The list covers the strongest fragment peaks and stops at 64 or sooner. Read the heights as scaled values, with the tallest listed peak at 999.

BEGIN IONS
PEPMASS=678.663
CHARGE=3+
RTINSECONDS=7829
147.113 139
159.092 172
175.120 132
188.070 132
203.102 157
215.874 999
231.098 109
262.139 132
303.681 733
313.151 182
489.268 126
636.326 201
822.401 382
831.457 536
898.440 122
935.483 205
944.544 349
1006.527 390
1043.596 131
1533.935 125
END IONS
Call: LENNDEEALALWQWFR
P(correct): 90%
PTMs: none
Matched intensity: 27%
Cleavages seen: 5 of 15
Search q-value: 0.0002
Species: Streptococcus mutans
Observed mass: 2032.967 Da
Order not fixed by the main ion series: L1-L9, Q13-F15
Assignments:
- 175.12: y1
- 636.33: y4
- 822.40: y5
- 935.48: y6
- 1006.53: y7
- 159.09: imm W

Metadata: organism=Streptococcus mutans serotype C. Sample conditions: material: cytoplasmic membrane; medium: Terleckyj defined medium; genotype: wild type. The peptides come from proteins digested with trypsin. MS used: Q Exactive HF.